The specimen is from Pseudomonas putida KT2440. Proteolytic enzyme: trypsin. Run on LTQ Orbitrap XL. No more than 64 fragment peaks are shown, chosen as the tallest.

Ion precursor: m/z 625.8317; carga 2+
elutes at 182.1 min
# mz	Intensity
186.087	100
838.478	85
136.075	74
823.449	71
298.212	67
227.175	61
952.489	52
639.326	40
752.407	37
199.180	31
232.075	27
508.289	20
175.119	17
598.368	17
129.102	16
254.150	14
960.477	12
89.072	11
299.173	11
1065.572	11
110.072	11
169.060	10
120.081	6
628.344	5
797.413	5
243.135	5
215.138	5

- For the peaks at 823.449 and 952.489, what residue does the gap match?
  Between the peaks lies a gap of 129.040, matching glutamate (E), for which the residue mass is 129.043.

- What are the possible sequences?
  * ANLEALMAVYR (0.99)

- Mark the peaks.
  imm(Y) = 136.075 | b2-NH3 = 169.060 | y1 = 175.119 | b2 = 186.087 | internal LE-CO = 215.138 | internal LE = 243.135 | b3 = 299.173 | y4 = 508.289 | y5 = 639.326 | y6 = 752.407 | y7 = 823.449 | y8 = 952.489 | y9 = 1065.572

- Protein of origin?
  Flagellar protein FliT (fliT, Q88ES9), residues 53 to 63.

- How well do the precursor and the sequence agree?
  The error is 0.0 ppm, given a calculated m/z of 625.8317.

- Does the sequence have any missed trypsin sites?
  No missed sites.

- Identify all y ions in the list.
  y1, y4, y5, y6, y7, y8 and y9.